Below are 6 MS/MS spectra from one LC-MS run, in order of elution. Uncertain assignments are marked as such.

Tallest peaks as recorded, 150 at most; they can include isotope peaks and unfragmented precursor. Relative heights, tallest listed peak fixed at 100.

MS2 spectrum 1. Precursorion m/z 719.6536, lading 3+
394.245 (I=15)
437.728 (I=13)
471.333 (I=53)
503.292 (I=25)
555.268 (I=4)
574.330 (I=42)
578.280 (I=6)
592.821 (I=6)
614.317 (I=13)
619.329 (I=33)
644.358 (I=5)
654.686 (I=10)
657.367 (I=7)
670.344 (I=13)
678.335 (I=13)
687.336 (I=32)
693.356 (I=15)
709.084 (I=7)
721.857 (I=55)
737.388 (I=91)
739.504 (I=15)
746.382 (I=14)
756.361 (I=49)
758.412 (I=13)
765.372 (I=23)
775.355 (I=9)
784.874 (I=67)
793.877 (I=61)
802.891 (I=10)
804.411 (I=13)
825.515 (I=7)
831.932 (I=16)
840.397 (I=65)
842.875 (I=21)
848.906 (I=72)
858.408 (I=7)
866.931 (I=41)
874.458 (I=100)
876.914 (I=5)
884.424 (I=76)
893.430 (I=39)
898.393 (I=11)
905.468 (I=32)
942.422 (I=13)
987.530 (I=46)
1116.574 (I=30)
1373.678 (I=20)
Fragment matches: 437.728 y7^2, 503.292 y4, 574.330 y5, 614.317 y10-NH3^2, 678.335 y11-H2O^2, 687.336 y11^2, 721.857 y12-H3PO4^2, 737.388 y6, 765.372 y13-H3PO4^2, 793.877 y14-H3PO4^2, 842.875 y14^2, 874.458 y7, 893.430 y16-H3PO4^2, 898.393 y15-NH3^2, 942.422 y16^2, 987.530 y8, 1116.574 y9, 1373.678 y11
Call: SWAQGSS[Phospho]EQELHYASLQR (fairly confident) / SWAQGS[Phospho]SEQELHYASLQR (doubtful)
The site of the modification is ambiguous.
Modifications: phosphorylation on S7
Cleavages seen: 9 of 17
Species: Homo sapiens
Residues whose order the peaks leave open: S1-W2, A3-Q4, G5-S7, E8-Q9, S15-R18

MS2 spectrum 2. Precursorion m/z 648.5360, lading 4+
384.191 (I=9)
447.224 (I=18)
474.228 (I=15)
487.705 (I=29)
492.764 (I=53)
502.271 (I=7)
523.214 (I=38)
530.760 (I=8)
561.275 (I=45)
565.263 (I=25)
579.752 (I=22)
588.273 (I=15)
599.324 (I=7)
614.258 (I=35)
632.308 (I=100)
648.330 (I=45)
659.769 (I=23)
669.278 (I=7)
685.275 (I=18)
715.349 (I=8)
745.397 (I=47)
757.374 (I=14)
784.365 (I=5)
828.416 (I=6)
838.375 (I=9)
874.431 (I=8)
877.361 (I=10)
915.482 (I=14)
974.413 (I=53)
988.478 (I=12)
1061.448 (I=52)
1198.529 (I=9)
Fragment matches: 474.228 b9-H3PO4^2, 487.705 y7^2, 523.214 b9^2, 530.760 b10-H3PO4^2, 579.752 b10^2, 659.769 b11^2, 877.361 y6, 974.413 y7, 1061.448 y8
Call: RSAS[Phospho]PHDVDLC[Carbamidomethyl]LVSPC[Carbamidomethyl]EFEHR (leaning) / RS[Phospho]ASPHDVDLC[Carbamidomethyl]LVSPC[Carbamidomethyl]EFEHR (doubtful)
The site of the modification is ambiguous.
Species: Homo sapiens

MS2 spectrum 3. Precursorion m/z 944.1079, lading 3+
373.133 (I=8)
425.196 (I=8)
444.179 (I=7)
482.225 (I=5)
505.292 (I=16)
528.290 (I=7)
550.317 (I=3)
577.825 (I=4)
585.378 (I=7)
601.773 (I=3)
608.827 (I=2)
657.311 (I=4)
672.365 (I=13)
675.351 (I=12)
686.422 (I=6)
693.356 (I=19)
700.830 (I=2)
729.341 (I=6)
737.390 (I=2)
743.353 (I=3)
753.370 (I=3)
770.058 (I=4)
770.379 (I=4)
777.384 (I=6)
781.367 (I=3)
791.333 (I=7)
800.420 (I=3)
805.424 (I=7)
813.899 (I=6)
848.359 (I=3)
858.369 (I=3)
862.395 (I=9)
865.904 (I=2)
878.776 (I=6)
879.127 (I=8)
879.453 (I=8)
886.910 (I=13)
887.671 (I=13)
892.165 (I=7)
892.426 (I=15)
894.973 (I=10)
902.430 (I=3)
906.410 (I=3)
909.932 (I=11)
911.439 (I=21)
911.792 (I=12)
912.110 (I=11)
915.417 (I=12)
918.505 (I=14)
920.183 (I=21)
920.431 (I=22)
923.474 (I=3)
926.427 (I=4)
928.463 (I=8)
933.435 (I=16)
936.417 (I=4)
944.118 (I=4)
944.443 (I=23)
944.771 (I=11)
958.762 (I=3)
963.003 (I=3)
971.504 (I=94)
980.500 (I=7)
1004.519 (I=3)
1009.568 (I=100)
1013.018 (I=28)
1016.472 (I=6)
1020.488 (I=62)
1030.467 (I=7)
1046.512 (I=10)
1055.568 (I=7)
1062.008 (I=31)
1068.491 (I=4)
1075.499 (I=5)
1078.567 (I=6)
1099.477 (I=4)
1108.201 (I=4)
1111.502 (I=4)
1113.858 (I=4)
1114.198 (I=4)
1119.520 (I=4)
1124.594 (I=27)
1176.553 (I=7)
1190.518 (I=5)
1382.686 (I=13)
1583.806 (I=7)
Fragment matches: 425.196 b4, 482.225 b5, 505.292 y9^2, 585.378 y5, 657.311 y11^2, 686.422 y6, 693.356 b7-H3PO4, 700.830 y12^2, 729.341 y13^2, 791.333 b7, 862.395 b17-H3PO4^2, 911.439 precursor-H3PO4^3, 971.504 y19-H3PO4^2, 1009.568 y9, 1020.488 y19^2, 1062.008 y20-H3PO4^2, 1078.567 y10-H3PO4, 1176.553 y10
Call: [Gln->pyro-Glu]-QDVVGKT[Phospho]PPSTTVGSHS[Phospho]PPETPVLTR (fairly confident)
Modifications: cyclisation to pyroglutamate on the N-terminus, phosphorylation on T7 and phosphorylation on S17
Cleavages seen: 10 of 25
Species: Homo sapiens
Residues whose order the peaks leave open: Q1-V4, K6-T7, P8-V13, P18-E20, P22-R26

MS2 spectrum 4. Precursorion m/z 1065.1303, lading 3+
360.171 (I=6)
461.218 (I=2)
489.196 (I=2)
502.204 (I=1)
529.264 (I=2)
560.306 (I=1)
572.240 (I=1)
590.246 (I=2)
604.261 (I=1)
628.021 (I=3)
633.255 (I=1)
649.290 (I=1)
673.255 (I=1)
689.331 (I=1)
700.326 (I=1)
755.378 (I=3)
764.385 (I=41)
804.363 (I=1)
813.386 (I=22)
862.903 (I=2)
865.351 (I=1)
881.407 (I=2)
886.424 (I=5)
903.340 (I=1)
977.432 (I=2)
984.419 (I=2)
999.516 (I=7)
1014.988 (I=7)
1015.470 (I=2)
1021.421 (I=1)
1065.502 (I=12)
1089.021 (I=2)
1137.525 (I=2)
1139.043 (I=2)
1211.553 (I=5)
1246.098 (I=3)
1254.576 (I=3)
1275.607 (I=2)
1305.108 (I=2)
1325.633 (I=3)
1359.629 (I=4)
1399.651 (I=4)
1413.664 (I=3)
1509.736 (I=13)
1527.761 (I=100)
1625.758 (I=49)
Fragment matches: 489.196 b4, 529.264 PESSK internal, 560.306 y5, 572.240 b5-H2O, 590.246 b5, 700.326 y12^2, 764.385 y14-H3PO4^2, 804.363 y14-H2O^2, 813.386 y14^2, 862.903 y15^2, 886.424 y8-H3PO4, 903.340 b8-NH3, 984.419 y8, 999.516 y9-H3PO4, 1014.988 y19-H3PO4^2, 1137.525 y20^2, 1139.043 y21-H3PO4^2, 1399.651 y12, 1527.761 y14-H3PO4, 1625.758 y14
Call: MDIETNDTFSDEAVPESSKIS[Phospho]QENEIGK (fairly confident)
Modifications: phosphorylation on S21
Cleavages seen: 8 of 27
Species: Homo sapiens
Residues whose order the peaks leave open: M1-E4, N6-T8, F9-A13, P15-E16, S17-I20, S21-E23, N24-K28

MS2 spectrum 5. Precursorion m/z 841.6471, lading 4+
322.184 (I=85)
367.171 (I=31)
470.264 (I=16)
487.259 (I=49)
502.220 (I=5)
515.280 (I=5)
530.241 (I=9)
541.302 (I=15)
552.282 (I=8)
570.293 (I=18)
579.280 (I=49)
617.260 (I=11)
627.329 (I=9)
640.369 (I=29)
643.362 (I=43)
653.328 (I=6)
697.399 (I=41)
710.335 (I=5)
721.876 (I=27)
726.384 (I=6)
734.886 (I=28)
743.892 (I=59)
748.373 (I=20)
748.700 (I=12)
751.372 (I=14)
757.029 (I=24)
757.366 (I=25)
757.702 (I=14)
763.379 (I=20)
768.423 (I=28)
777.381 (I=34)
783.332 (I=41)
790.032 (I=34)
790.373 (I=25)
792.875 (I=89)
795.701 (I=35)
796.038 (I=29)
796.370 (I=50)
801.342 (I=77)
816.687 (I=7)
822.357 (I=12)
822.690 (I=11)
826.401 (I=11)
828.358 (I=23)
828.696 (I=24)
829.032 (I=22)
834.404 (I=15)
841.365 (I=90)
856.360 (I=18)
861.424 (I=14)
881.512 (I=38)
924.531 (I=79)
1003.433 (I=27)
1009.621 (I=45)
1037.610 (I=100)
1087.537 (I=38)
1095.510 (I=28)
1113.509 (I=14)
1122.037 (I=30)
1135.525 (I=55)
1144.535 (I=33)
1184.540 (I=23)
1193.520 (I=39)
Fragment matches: 487.259 y5, 502.220 y9^2, 570.293 y6-H3PO4, 617.260 PPGDYS internal, 640.369 b6, 697.399 b7, 856.360 y8, 924.531 b9, 1003.433 y9, 1009.621 a10, 1037.610 b10
Call: RVVLGDGVQLPPGDYSTT[Phospho]PGGTLFSTT[Phospho]PGGTR (doubtful) / RVVLGDGVQLPPGDYS[Phospho]TTPGGTLFSTT[Phospho]PGGTR (doubtful) / RVVLGDGVQLPPGDYST[Phospho]TPGGTLFSTT[Phospho]PGGTR (doubtful) / RVVLGDGVQLPPGDYSTTPGGT[Phospho]LFSTT[Phospho]PGGTR (doubtful)
The site of the modification is ambiguous.

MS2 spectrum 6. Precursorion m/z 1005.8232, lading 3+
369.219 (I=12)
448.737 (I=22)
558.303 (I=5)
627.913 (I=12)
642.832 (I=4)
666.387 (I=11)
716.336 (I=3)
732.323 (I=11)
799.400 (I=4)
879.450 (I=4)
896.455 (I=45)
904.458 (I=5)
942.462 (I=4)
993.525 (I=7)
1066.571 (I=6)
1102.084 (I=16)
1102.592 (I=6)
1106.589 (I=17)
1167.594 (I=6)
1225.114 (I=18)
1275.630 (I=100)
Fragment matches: 369.219 b4, 448.737 y10^2, 558.303 y6, 716.336 b7, 799.400 y9, 879.450 y10-NH3, 896.455 y10, 1106.589 y12
Call: [Acetyl]-AAAITDMADLEELSRLS[Phospho]PLPPGSPGSAAR (tentative) / [Acetyl]-AAAITDMADLEELS[Phospho]RLSPLPPGSPGSAAR (doubtful)
The site of the modification is ambiguous.

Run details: The origin of the sample is Homo sapiens. This study builds and validates an enrichment method, Response Marker Enrichment Analysis, for inferring the effects of drugs on cancer cells from proteomics data. In this phosphoproteomics set, three acute myeloid leukaemia cell lines (P31/FUJ, MV4-11, HL-60) were treated with cytarabine for 2, 6 or 24 hours or left as controls, in triplicate, to build compound activity marker signatures. Proteolysis: trypsin. Instrument: Q Exactive.